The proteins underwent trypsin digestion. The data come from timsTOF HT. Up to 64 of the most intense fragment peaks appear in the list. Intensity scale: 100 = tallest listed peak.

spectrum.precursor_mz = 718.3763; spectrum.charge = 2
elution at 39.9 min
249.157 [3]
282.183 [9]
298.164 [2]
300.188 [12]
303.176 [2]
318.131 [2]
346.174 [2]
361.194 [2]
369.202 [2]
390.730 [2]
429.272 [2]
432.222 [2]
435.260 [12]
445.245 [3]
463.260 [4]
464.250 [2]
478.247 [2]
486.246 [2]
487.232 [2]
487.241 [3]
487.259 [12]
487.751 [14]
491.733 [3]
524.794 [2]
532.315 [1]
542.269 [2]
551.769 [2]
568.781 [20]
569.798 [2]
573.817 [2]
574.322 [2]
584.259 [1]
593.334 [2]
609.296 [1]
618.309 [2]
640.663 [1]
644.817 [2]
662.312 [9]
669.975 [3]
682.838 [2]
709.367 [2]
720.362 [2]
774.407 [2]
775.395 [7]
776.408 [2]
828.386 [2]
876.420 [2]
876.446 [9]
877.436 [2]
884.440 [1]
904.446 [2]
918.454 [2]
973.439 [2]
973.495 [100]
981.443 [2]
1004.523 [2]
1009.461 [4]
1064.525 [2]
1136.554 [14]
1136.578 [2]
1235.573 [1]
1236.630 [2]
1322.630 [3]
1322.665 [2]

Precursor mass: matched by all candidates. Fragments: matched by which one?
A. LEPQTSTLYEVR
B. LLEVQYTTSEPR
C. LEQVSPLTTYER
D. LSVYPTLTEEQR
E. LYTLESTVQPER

LSVYPTLTEEQR (D). The counts of b and y ions that match are 1 for A, 1 for B, 1 for C, 14 for D and 1 for E.

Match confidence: 0.99
Peak identities: b3-H2O at 282.183 | b3 at 300.188 | y2 at 303.176 | y3 at 432.222 | a4 at 435.260 | b4-H2O at 445.245 | b4 at 463.260 | y8-H2O++ at 478.247 | y8++ at 487.259 | y9++ at 568.781 | y10++ at 618.309 | y5 at 662.312 | precursor-H2O++ at 709.367 | y6 at 775.395 | y7 at 876.446 | y8 at 973.495 | b9 at 1004.523 | y9 at 1136.554 | y11 at 1322.665